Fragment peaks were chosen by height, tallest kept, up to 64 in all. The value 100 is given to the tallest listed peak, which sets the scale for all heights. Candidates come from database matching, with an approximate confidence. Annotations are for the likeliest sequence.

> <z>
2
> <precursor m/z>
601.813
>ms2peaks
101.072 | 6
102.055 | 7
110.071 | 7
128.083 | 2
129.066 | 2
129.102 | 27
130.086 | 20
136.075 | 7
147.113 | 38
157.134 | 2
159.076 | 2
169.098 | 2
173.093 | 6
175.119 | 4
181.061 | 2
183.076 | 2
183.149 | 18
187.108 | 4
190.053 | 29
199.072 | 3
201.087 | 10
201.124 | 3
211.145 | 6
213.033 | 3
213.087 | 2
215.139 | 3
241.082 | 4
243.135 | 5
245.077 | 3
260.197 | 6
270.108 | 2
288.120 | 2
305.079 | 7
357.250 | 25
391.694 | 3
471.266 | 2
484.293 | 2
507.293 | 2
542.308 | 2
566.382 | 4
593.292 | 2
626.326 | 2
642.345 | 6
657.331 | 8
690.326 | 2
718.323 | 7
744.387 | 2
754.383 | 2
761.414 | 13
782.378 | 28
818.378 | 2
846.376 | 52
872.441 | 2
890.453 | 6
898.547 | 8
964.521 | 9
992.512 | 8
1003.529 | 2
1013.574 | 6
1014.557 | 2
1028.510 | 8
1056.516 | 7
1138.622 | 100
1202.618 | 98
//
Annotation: 147.11 is y1 | 260.20 is y2 | 357.25 is y3 | 898.55 is y8 | 1013.57 is y9 | 507.29 is y9²⁺ | 190.05 is b1 | 305.08 is b2 | 718.32 is b6 | 846.38 is b7 | 1056.52 is b9 | 129.10 is y1-H2O | 130.09 is y1-NH3 | 241.08 is b2-CH4SO | 782.38 is b7-CH4SO | 992.51 is b9-CH4SO | 690.33 is a6 | 818.38 is a7 | 1202.62 is prec | 471.27 is SRVQ internal | 101.07 is imm(Q)
Interpretation: (+42.01)-M(+15.99)DASRVQPIK - confident, 99%
Modifications: acetylation on the N-terminus and oxidation on M1; Theoretical neutral mass: 1201.6125 Da; Matched intensity: 57%; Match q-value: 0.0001; Taxon: Danio rerio

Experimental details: Species: Danio rerio. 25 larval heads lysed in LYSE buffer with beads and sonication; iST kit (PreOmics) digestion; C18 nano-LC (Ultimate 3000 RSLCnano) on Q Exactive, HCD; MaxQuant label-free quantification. Sample details: material: larval heads. The protein sample was treated with trypsin for digestion. Analysis was carried out on Q Exactive. The peak lists were processed by MaxQuant, which moves fragments of known charge to their 1+ m/z.